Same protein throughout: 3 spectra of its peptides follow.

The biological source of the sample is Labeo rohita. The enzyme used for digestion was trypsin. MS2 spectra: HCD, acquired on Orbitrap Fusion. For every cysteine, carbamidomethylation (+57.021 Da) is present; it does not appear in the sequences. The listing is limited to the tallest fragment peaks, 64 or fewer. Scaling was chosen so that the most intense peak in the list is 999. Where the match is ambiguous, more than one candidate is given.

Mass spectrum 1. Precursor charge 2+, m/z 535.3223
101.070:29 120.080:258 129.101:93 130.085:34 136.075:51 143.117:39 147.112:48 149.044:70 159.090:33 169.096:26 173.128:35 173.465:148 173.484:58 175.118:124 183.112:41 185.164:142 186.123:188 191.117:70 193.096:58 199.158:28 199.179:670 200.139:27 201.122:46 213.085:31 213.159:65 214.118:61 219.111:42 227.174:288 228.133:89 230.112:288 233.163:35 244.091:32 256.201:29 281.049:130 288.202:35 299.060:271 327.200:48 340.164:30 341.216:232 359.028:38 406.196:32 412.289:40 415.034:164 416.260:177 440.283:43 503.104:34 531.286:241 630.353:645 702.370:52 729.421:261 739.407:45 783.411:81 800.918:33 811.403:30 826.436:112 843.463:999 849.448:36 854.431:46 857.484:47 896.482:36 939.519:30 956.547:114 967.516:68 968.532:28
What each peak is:
| m/z | ion |
|---|---|
| 175.118 | y(1) +R |
| 288.202 | y(2) +L |
| 416.260 | y(3) +Q |
| 531.286 | y(4) +D |
| 630.353 | y(5) +V |
| 729.421 | y(6) +V |
| 843.463 | y(7) +N |
| 956.547 | y(8) +L |
| 227.174 | b(2) +LL |
| 341.216 | b(3) +N |
| 440.283 | b(4) +V |
| 826.436 | y(7)-17 |
| 939.519 | y(8)-17 |
| 199.179 | a(2) |
| 412.289 | a(4) |
| 186.123 | internal NV-28 |
| 200.139 | internal LN-28 |
| 214.118 | internal NV |
| 228.133 | internal LN |
| 244.091 | internal DQ |
| 327.200 | internal LNV |
| 101.070 | immonium Q |
Proposed sequence: LLNVVDQLR
Confidence in the match: 0.99

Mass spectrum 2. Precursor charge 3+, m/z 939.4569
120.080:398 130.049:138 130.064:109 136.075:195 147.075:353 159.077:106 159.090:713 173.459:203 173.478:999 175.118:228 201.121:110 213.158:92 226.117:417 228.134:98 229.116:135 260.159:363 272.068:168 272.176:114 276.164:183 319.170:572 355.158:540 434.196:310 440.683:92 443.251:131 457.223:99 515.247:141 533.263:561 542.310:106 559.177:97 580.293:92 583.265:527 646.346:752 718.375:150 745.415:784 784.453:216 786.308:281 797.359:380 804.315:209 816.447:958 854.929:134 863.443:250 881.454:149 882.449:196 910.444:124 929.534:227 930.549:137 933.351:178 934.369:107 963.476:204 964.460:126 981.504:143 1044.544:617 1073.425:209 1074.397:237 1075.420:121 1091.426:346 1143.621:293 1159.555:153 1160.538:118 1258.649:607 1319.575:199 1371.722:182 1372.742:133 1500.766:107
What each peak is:
| m/z | ion |
|---|---|
| 175.118 | y(1) +R |
| 319.170 | y(3) +GS |
| 434.196 | y(4) +D |
| 533.263 | y(5) +V |
| 646.346 | y(6) +I |
| 745.415 | y(7) +V |
| 816.447 | y(8) +A |
| 929.534 | y(9) +L |
| 1044.544 | y(10) +D |
| 1143.621 | y(11) +V |
| 1258.649 | y(12) +D |
| 1371.722 | y(13) +L |
| 1500.766 | y(14) +E |
| 863.443 | y(16)^2 +PQ |
| 804.315 | b(7) |
| 933.351 | b(8) +E |
| 1091.426 | b(10) +SA |
| 515.247 | y(5)-18 |
| 854.929 | y(16)-17^2 |
| 272.068 | b(2)-18 |
| 559.177 | b(5)-18 |
| 786.308 | b(7)-18 |
| 1073.425 | b(10)-18 |
| 1074.397 | b(10)-17 |
| 159.077 | internal GT |
| 201.121 | internal LD-28 |
| 213.158 | internal VI |
| 226.117 | internal PQ |
| 228.134 | internal NL |
| 229.116 | internal LD |
| 355.158 | internal PQE |
| 457.223 | internal ELDV |
| 583.265 | internal PQELD |
Proposed sequence: ECEGTNLESAPQELDVDLAVIVDGSR
Confidence in the match: 0.90

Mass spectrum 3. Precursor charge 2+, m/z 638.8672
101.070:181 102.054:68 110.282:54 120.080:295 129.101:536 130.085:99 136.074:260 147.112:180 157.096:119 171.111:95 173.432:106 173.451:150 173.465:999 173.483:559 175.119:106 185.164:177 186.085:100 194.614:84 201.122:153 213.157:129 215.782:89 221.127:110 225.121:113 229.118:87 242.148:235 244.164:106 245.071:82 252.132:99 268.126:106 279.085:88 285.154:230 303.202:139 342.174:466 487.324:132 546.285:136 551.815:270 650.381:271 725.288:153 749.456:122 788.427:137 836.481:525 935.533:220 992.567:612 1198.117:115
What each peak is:
| m/z | ion |
|---|---|
| 147.112 | y(1) +K |
| 303.202 | y(3) +GV |
| 487.324 | y(5) +AI |
| 650.381 | y(6) +Y |
| 749.456 | y(7) +V |
| 836.481 | y(8) +S |
| 992.567 | y(10) +GV |
| 157.096 | b(1) +[Carbamyl]-I |
| 285.154 | b(2) +Q |
| 342.174 | b(3) +G |
| 130.085 | y(1)-17 |
| 551.815 | y(11)-18^2 |
| 268.126 | b(2)-17 |
| 129.101 | a(1) |
| 171.111 | internal IG |
| 186.085 | internal QG |
| 242.148 | internal AIG |
| 101.070 | immonium Q |
| 136.074 | immonium Y |
Proposed sequence: [Carbamyl]-IQGVSVYAIGVK
Confidence in the match: 0.85

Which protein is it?
Collagen alpha-6(VI) chain (H4Q32_017381, A0ABQ8LZM1).